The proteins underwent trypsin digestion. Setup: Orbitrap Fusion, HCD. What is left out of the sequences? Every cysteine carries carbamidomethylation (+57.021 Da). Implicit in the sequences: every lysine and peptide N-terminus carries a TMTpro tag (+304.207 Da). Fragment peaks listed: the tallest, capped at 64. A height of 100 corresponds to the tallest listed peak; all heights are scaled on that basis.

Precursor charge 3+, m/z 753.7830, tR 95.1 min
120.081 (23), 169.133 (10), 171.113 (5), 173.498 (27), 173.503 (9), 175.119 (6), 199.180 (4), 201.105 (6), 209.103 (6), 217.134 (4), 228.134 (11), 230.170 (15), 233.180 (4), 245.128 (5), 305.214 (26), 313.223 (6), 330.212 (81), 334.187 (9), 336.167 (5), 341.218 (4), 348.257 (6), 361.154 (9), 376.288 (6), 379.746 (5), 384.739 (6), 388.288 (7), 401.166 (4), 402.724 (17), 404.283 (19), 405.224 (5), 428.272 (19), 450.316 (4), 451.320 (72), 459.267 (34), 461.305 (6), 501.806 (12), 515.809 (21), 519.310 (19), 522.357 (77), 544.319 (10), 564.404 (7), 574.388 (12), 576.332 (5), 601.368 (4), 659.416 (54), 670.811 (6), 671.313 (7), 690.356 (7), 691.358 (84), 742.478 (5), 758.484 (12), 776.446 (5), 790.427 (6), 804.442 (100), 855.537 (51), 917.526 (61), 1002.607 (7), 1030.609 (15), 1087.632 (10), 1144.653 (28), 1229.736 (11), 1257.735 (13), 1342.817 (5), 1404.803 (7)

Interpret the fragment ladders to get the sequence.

The 3+ precursor ion, m/z 753.7830, has neutral mass 2258.327 Da.

y ladder (C-terminus first), start = water + proton (19.018):
y1 451.320: +432.302 = K(+304.21)
y2 522.357: +71.037 = A
y3 659.416: +137.059 = H
y4 758.484: +99.068 = V
y5 855.537: +97.053 = P
y6 1002.607: +147.070 = F
y ion 1229.736: +227.129 = possibly A + R, or L/I + N, or Q + V (order not shown)
y ion 1342.817: +113.081 = L/I
Taking the last y ion from MH+ leaves 916.52 = a gap, left open

b ions: N-terminus first, starting mass one proton (1.007):
b1 404.283: +403.276 = V with the terminal +304.21
b2 519.310: +115.027 = D
b3 576.332: +57.022 = G
b4 691.358: +115.026 = D
b5 804.442: +113.084 = L/I
b6 917.526: +113.084 = L/I
b7 1030.609: +113.083 = L/I
b8 1087.632: +57.023 = G
b9 1144.653: +57.021 = G
b10 1257.735: +113.082 = L/I
b11 1404.803: +147.068 = F

Match = VDGDIILGGLFPVHAK, mass (calc.) = 2258.328 Da. The ladders do not distinguish L from I.

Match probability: 99%
Annotated peaks:
y(1) +K: 451.320
y(2) +A: 522.357
y(3) +H: 659.416
y(3)²⁺: 330.212
y(4) +V: 758.484
y(4)²⁺: 379.746
y(5) +P: 855.537
y(5)²⁺: 428.272
y(6) +F: 1002.607
y(6)²⁺: 501.806
y(9) +GGL: 1229.736
y(10) +L: 1342.817
b(1) +V: 404.283
b(2) +D: 519.310
b(3) +G: 576.332
b(4) +D: 691.358
b(5) +I: 804.442
b(6) +I: 917.526
b(7) +L: 1030.609
b(8) +G: 1087.632
b(9) +G: 1144.653
b(10) +L: 1257.735
b(11) +F: 1404.803
a(1): 376.288
a(5): 776.446
int. LG: 171.113
int. HA: 209.103
int. FP-CO: 217.134
int. LGG: 228.134
int. FP: 245.128
int. PVH: 334.187
int. ILGG: 341.218
int. DGDI: 401.166
int. PVHA: 405.224
F immonium: 120.081
intact tag: 305.214